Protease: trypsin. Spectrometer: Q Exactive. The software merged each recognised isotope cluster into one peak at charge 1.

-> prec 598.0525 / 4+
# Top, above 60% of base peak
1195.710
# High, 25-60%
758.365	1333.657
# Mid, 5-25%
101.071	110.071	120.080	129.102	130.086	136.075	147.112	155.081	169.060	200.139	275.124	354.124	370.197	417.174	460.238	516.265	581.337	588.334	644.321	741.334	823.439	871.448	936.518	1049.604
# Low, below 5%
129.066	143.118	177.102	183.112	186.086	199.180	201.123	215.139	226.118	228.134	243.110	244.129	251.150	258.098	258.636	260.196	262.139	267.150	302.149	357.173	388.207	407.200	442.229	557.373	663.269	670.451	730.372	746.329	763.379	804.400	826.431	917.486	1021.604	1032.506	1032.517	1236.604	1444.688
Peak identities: {"101.071": "imm(Q)", "110.071": "imm(H)", "120.080": "imm(F)", "129.102": "y1-H2O", "130.086": "y1-NH3", "147.112": "y1", "155.081": "int. PG", "186.086": "int. GQ", "200.139": "int. NI-CO", "215.139": "int. LT", "226.118": "int. QP", "228.134": "int. NI", "243.110": "int. QN", "244.129": "y2-H2O", "251.150": "int. HL", "258.636": "b4^2", "262.139": "y2", "275.124": "b2", "302.149": "int. PGF", "370.197": "b3-H2O", "388.207": "b3", "417.174": "int. PGFD", "442.229": "y4-H2O", "460.238": "y4", "516.265": "b4", "588.334": "y5", "644.321": "b5", "730.372": "a6", "741.334": "b6-NH3", "758.365": "b6", "804.400": "y7", "871.448": "b7", "917.486": "y8", "1032.517": "y9", "1236.604": "y11", "1333.657": "y12", "1444.688": "y13-NH3"}
Rank 1: HHLQQNIGQPGFDLTDKPTDK - 99%
Calculated mass: 2388.1822 Da; Error: -0.6 ppm; Intensity explained: 59%; Backbone bonds with an ion: 15 of 20; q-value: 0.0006; Neutral mass: 2388.181 Da